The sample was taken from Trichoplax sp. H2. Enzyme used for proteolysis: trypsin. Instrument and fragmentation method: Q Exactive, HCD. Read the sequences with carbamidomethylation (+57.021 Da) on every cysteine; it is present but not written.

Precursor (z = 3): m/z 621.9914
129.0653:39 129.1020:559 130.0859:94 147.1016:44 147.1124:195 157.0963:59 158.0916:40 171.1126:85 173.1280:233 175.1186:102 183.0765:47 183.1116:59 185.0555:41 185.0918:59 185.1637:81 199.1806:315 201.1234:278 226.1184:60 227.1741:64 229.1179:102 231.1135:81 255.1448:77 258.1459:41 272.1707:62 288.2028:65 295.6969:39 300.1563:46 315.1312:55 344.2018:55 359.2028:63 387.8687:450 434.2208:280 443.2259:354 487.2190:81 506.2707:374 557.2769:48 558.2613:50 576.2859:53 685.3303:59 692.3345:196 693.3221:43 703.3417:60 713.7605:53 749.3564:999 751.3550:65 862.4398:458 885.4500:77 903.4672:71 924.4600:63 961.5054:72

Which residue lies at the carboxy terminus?
R, that is, arginine.

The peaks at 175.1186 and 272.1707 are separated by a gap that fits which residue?
The observed gap, 97.0521, agrees with the residue mass of proline (P), 97.0528.

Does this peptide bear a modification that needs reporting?
Modifications to report: none.

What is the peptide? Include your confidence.
  QFIDAQVTVIGADFSPR [confident]

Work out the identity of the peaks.
749.3564 -> y7+ | 862.4398 -> y8+ | 506.2707 -> y4+ | 201.1234 -> internal VT | 173.1280 -> internal VT-CO | 692.3345 -> y6+ | 229.1179 -> internal ID | 175.1186 -> y1+ | 171.1126 -> internal IG | 487.2190 -> b4-NH3+ | 885.4500 -> b8-H2O+ | 255.1448 -> y2-NH3+ | 961.5054 -> y9+ | 359.2028 -> y3+ | 272.1707 -> y2+ | 703.3417 -> b6+ | 685.3303 -> b6-H2O+ | 185.0918 -> internal SP | 157.0963 -> internal SP-CO | 183.1116 -> internal VT-H2O | 315.1312 -> internal DAQ | 300.1563 -> internal IDA | 158.0916 -> y1-NH3+ | 129.0653 -> internal GA

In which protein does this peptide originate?
FAD dependent oxidoreductase domain-containing protein (TRIADDRAFT_64116, B3S2T6, Trichoplax adhaerens), residues 45 to 61.